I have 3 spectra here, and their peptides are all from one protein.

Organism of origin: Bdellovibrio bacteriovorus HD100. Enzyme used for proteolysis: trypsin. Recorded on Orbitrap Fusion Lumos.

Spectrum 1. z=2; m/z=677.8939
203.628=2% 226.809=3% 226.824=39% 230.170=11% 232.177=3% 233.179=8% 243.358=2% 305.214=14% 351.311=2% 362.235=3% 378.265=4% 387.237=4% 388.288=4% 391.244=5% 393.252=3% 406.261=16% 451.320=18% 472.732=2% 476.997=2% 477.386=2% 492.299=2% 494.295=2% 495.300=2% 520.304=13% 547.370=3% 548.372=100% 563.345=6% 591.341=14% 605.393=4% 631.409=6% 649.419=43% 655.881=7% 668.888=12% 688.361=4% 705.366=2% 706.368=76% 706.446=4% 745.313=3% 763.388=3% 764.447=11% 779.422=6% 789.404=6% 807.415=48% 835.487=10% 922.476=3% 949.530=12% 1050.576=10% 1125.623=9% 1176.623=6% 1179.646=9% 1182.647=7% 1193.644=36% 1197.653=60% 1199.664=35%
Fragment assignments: y1+ (451.320); y2+ (548.372); y3+ (649.419); y4+ (764.447); y5+ (835.487); y6+ (949.530); b1+ (406.261); b2+ (520.304); b3+ (591.341); b4+ (706.368); b5+ (807.415); y3-H2O+ (631.409); b4-H2O+ (688.361); b5-H2O+ (789.404); a1+ (378.265); a3+ (563.345); a5+ (779.422); precursor-H2O++ (668.888); tag ion (305.214)
Best match: [+304.2071]-TNADTPK[+304.2071]
Estimated confidence: firm
Other candidates: none close

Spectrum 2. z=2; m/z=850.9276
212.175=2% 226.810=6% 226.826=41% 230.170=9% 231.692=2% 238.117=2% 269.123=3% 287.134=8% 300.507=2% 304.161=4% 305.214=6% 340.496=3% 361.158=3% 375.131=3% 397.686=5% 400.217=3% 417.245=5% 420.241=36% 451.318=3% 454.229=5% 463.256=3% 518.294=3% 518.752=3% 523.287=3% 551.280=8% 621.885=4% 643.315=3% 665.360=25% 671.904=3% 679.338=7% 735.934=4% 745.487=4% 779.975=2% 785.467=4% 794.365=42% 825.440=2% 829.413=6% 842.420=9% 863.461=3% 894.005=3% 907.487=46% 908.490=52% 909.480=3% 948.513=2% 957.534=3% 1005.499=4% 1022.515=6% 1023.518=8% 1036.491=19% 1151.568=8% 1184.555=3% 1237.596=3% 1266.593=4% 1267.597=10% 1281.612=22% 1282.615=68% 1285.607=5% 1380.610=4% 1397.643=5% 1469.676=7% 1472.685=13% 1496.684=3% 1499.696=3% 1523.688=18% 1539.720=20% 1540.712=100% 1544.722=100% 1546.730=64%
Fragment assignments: y2+ (304.161); y3+ (417.245); y4+ (518.294); y5+ (665.360); y7+ (907.487); y8+ (1022.515); y10+ (1281.612); b1+ (420.241); b2+ (551.280); b3+ (679.338); b4+ (794.365); b6+ (1036.491); y2-NH3+ (287.134); y3-NH3+ (400.217); b8-H2O+ (1266.593); a2+ (523.287); precursor-NH3++ (842.420); internal MQD (375.131); tag ion (305.214); y7+ M+1 (908.490)
Best match: [+304.2071]-DMQDIEFTIER
Estimated confidence: firm
Other candidates: none close

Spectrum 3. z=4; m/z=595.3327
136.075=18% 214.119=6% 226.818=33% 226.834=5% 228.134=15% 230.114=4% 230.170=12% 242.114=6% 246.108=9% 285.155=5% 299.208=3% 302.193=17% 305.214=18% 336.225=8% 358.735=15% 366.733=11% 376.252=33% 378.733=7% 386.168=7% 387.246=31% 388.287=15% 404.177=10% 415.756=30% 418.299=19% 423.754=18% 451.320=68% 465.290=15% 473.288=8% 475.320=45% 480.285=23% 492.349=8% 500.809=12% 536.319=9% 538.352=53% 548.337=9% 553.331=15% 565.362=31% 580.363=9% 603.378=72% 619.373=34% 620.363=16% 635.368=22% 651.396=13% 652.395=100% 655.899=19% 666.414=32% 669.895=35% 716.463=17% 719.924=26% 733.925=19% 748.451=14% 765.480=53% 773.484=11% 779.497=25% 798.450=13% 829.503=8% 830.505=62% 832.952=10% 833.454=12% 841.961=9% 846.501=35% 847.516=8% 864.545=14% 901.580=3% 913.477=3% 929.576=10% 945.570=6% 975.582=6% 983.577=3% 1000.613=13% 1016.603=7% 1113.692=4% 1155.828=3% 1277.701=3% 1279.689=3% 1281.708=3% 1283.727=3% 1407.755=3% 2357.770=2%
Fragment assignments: y1+ (451.320); y2+ (565.362); b1+ (418.299); b6++ (536.319); b8++ (620.363); b9++ (669.895); b10++ (733.925); b11++ (798.450); b12++ (841.961); y2-NH3+ (548.337); b12-H2O++ (832.952); b12-NH3++ (833.454); tag ion (305.214)
Best match: [+304.2071]-LPDWVRPAVQESMNK[+304.2071]
Estimated confidence: firm
Other candidates: none close

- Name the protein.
  Pyruvate, phosphate dikinase (ppdK, Q6MNT6).

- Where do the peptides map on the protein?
  LPDWVRPAVQESMNK (77-91), DMQDIEFTIER (347-357), TNADTPK (565-571).

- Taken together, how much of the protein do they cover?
  They cover 33 of 903 residues (4%).